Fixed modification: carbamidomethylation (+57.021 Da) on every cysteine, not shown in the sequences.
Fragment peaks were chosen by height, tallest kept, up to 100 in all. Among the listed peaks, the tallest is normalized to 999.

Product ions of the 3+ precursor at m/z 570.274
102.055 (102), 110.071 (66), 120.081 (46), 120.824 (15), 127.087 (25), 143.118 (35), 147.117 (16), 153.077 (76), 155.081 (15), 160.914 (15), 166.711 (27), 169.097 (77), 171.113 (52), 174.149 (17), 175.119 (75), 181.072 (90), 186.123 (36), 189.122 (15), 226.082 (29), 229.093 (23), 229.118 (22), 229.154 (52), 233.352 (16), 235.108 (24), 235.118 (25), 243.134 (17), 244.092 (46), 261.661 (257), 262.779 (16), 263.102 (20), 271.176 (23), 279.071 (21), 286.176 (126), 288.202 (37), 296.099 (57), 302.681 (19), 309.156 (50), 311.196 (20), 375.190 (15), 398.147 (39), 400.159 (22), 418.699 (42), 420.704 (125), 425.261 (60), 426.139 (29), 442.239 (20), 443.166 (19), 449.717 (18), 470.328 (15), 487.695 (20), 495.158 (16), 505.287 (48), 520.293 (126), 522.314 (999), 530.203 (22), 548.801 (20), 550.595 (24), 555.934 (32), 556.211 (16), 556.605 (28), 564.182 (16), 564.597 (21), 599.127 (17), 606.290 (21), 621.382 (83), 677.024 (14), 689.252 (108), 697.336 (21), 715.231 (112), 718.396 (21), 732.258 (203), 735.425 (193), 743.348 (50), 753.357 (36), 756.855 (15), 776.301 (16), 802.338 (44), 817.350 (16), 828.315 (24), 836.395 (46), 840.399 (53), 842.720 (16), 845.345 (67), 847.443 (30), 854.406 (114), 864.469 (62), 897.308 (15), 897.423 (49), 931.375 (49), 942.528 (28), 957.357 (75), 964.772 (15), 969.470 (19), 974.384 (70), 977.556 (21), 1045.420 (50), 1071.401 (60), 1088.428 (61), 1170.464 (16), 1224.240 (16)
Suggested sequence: (carb)-HDFSSDLENVPHLR (prob. 99%)
Molecular formula: C73H109N23O25 | Matched intensity: 58% | Protein: Prolargin (PRELP, P51888) | Order taken from the database: S5-D6
Fragment matches: 102.055 imm E; 110.071 imm H; 120.081 imm F; 153.077 a1; 175.119 y1; 181.072 b1; 226.082 internal EN-H2O; 229.118 internal DL; 235.108 internal FS; 235.118 internal PH; 243.134 internal LE; 244.092 internal EN; 261.661 y4++; 263.102 internal DF; 271.176 y2-NH3; 288.202 y2; 296.099 b2; 302.681 y5-NH3++; 311.196 y5++; 425.261 y3; 443.166 b3; 487.695 b8++; 505.287 y4-NH3; 522.314 y4; 530.203 b4; 564.597 precursor-NH3+++; 621.382 y5; 718.396 y6-NH3; 732.258 b6; 735.425 y6; 817.350 a7; 845.345 b7; 847.443 y7-NH3; 864.469 y7; 974.384 b8; 977.556 y8; 1071.401 b9-NH3; 1088.428 b9; 1170.464 b10-NH3

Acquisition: Sample from Homo sapiens. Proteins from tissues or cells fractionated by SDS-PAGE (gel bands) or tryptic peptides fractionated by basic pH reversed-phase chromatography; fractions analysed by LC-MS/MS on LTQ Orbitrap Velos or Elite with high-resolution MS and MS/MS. Frag. method: HCD.